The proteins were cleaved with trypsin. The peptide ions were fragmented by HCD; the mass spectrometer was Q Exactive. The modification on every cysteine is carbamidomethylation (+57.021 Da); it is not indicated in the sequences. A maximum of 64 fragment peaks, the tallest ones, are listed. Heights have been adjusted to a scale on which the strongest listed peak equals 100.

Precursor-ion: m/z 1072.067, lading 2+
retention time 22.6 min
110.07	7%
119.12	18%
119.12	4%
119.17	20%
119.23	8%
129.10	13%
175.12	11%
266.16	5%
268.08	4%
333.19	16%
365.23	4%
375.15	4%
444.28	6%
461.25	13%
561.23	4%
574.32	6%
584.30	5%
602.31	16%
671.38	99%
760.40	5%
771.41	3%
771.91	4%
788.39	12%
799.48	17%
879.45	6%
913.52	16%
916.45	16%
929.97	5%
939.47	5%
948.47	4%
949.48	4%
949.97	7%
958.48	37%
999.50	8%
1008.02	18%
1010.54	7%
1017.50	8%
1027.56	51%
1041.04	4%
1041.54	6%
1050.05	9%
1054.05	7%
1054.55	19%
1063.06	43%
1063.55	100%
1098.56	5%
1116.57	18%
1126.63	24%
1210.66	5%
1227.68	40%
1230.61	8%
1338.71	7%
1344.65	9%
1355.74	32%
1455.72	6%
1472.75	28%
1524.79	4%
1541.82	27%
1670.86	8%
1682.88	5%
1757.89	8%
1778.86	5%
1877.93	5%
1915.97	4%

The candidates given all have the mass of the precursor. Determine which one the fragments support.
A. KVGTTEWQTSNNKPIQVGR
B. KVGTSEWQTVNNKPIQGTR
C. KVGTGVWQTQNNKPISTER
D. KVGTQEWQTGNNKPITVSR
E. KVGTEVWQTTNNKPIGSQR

KVGTSEWQTVNNKPIQGTR, listed as B. The number of matched b and y ions is 7 for A, 28 for B, 7 for C, 7 for D and 7 for E.

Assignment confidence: high, 99%
Fragment ions: 175.12 [y1] | 333.19 [y3] | 375.15 [internal-GTSE] | 461.25 [y4] | 584.30 [b6-H2O] | 602.31 [b6] | 671.38 [y6] | 760.40 [a7] | 771.41 [y13^2+] | 771.91 [y13^2+ 13C] | 788.39 [b7] | 799.48 [y7] | 879.45 [y15^2+] | 913.52 [y8] | 916.45 [b8] | 929.97 [y16^2+] | 949.48 [y17-H2O^2+] | 949.97 [y17-NH3^2+] | 958.48 [y17^2+] | 1008.02 [y18^2+] | 1010.54 [y9-NH3] | 1017.50 [b9] | 1027.56 [y9] | 1063.06 [parent-H2O^2+] | 1063.55 [parent-NH3^2+] | 1098.56 [b10-H2O] | 1116.57 [b10] | 1126.63 [y10] | 1210.66 [y11-NH3] | 1227.68 [y11] | 1230.61 [b11] | 1338.71 [y12-NH3] | 1344.65 [b12] | 1355.74 [y12] | 1455.72 [b13-NH3] | 1472.75 [b13] | 1524.79 [y13-NH3] | 1541.82 [y13] | 1670.86 [y14] | 1682.88 [b15] | 1757.89 [y15] | 1915.97 [y17]